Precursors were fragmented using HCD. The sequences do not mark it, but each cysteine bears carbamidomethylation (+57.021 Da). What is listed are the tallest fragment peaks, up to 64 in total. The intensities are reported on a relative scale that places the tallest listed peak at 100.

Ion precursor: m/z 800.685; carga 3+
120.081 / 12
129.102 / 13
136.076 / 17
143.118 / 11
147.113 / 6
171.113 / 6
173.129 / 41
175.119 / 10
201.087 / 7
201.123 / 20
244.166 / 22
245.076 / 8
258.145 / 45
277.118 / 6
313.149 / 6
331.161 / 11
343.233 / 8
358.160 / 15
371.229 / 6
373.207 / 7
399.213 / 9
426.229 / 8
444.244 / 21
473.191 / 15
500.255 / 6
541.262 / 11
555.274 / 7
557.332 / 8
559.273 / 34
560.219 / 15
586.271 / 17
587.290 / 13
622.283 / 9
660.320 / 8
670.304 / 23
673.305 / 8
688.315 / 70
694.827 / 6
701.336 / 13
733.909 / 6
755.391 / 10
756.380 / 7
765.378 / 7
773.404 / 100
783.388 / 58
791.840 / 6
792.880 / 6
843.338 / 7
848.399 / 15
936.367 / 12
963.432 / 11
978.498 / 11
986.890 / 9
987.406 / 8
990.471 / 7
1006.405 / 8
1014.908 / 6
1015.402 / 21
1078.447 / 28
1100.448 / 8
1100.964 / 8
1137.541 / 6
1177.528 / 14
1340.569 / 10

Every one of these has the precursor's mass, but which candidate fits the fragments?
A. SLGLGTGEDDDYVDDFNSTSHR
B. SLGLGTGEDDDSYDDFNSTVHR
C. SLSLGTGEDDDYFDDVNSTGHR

Option A, SLGLGTGEDDDYVDDFNSTSHR. Tally of matched b and y ions: 18 for A, 10 for B and 3 for C.

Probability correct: 0.90
What each peak is: {"F immonium": 120.08, "Y immonium": 136.08, "a(2)": 173.13, "y(1)": 175.12, "b(2)": 201.12, "b(3)": 258.15, "a(4)": 343.23, "b(4)": 371.23, "y(3)": 399.21, "y(4)": 500.26, "y(5)": 587.29, "y(6)": 701.34, "y(14)²⁺": 843.34, "y(7)": 848.40, "y(16)²⁺": 936.37, "y(8)": 963.43, "y(17)²⁺": 986.89, "y(18)-H2O²⁺": 1006.41, "y(18)²⁺": 1015.40, "y(9)": 1078.45, "y(20)²⁺": 1100.45, "y(10)": 1177.53, "y(11)": 1340.57}